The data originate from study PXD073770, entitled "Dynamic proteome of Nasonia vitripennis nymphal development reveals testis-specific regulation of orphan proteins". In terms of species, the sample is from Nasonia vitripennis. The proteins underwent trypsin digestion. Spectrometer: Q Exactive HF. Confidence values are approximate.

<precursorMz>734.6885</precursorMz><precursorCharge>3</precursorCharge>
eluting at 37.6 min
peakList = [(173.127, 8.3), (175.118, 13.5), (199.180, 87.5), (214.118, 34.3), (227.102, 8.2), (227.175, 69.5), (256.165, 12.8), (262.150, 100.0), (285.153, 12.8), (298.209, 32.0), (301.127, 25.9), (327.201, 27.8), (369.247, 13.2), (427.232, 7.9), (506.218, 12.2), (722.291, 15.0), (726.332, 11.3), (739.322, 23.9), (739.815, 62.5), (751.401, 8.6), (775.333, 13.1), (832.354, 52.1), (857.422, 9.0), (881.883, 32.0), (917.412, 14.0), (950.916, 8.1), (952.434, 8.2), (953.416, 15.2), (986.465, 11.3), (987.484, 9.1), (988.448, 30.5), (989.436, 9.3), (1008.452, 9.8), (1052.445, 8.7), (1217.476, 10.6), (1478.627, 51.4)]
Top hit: ILAAAVNAPEDETGKTDEN[Deamidated]SR
Confidence: very strong, 99%
Calculated monoisotopic mass: 2201.0448 Da | Error: -0.5 ppm | Share of listed intensity explained: 80% | Residues the ladder does not order: P9-E12, T13-K15, T16-D17, E18-N19
Marked peaks:
mz,ion
175.118,y1
199.180,a2
214.118,internal VN
227.102,internal PE
227.175,b2
256.165,internal LAA
262.150,y2
285.153,internal AVN
298.209,b3
327.201,internal LAAA
369.247,b4
506.218,y4
722.291,y6
739.815,y13++
775.333,y14++
832.354,y15++
881.883,y16++
917.412,y17++
988.448,y19++
1008.452,y9
1478.627,y13